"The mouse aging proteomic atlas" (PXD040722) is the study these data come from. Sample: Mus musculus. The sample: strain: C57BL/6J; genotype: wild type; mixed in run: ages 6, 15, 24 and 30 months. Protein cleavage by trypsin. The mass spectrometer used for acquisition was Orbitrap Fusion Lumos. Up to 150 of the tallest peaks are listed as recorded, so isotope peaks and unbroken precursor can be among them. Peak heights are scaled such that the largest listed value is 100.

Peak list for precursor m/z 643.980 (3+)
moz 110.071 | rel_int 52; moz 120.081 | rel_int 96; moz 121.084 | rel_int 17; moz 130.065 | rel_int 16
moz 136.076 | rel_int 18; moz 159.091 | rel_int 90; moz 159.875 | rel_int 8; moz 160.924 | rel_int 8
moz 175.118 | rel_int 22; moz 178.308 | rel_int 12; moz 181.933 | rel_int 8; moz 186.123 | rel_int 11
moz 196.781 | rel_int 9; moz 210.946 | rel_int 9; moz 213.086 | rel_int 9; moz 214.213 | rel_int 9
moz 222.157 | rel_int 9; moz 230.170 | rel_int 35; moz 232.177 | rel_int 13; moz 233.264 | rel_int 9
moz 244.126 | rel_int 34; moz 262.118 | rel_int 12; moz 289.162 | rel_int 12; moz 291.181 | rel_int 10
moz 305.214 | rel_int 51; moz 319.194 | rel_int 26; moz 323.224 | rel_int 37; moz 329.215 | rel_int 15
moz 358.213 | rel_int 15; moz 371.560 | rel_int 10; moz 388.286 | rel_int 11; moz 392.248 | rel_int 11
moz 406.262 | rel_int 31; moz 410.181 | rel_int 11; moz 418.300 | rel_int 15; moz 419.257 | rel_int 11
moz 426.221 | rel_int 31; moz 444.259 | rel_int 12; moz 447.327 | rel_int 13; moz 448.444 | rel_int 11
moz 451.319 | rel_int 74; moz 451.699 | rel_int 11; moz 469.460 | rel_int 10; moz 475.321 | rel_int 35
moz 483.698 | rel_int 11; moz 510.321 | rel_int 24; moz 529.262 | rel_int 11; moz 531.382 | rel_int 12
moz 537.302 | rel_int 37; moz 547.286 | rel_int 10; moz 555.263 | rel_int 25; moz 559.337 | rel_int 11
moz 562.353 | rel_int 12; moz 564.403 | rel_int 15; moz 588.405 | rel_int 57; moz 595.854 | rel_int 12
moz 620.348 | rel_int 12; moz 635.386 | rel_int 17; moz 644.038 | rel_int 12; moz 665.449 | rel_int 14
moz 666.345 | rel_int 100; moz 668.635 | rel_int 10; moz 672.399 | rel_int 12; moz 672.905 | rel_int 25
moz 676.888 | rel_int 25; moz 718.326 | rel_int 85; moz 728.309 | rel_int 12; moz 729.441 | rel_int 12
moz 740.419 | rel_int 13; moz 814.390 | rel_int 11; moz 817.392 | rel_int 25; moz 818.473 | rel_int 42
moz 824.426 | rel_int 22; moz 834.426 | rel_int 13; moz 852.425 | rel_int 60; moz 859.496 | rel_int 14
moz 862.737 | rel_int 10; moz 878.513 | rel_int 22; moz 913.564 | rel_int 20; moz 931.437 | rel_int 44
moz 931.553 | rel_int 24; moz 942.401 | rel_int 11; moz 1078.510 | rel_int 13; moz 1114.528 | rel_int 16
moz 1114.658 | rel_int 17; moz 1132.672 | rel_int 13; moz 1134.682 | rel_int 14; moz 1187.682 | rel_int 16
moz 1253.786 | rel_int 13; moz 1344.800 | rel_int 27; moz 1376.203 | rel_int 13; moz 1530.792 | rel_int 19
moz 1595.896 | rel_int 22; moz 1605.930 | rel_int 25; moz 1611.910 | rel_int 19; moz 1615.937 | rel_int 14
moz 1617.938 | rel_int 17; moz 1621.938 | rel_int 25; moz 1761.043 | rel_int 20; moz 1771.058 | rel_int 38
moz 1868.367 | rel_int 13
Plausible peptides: {"[TMTpro]-TMEWFNVYEHNR": "99%"}
Modifications: a TMTpro tag on the N-terminus
Molecular formula: C81[13C]7H125N21[15N]2O24S
Theoretical neutral mass: 1928.9164 Da
Share of listed intensity explained: 37%
Bonds covered: 11 of 11
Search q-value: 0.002
Source protein: Myosin-binding protein C, fast-type (Mybpc2, Q5XKE0)
Protein positions: 971-982
Ions assigned: 110.071 -> imm. H; 120.081 -> imm. F; 121.084 -> imm. F M+1; 136.076 -> imm. Y; 159.091 -> imm. W; 175.118 -> y(1); 289.162 -> y(2); 305.214 -> intact tag; 406.262 -> b(1); 426.221 -> y(3); 537.302 -> b(2); 555.263 -> y(4); 666.345 -> b(3); 718.326 -> y(5); 817.392 -> y(6); 824.426 -> a(4); 852.425 -> b(4); 931.437 -> y(7); 1078.510 -> y(8)